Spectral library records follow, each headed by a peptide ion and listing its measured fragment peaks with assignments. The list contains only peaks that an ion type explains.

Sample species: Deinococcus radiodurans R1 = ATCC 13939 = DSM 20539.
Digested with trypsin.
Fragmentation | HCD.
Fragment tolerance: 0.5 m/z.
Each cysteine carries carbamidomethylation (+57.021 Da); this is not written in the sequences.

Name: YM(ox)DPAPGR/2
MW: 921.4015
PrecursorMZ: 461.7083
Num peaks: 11
175.19 33 y1
249.19 21 y5²⁺
311.16 93 b2
329.32 98 y3
400.27 43 y4
426.27 70 b3
497.37 999 y5
498.29 98 y5 M+1
612.40 200 y6
613.29 27 y6 M+1
759.56 58 y7
Reliability: very strong, 99%

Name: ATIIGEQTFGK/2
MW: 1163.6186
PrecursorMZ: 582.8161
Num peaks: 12
145.18 133 a2
173.17 188 b2
204.17 156 y2
268.25 817 b3-H2O
286.19 201 b3
351.32 188 y3
452.37 169 y4
709.37 111 y6
766.53 999 y7
767.54 586 y7 M+1
879.62 705 y8
880.60 408 y8 M+1
Reliability: very strong, 99%

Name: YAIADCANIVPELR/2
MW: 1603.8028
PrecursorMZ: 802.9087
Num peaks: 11
207.25 212 a2
235.14 666 b2
288.22 233 y2
330.26 248 b3-H2O
514.31 999 y4
613.37 536 y5
726.39 194 y6
840.61 292 y7
1186.80 298 y10
1257.81 408 y11
1258.92 291 y11 M+1
Reliability: very strong, 99%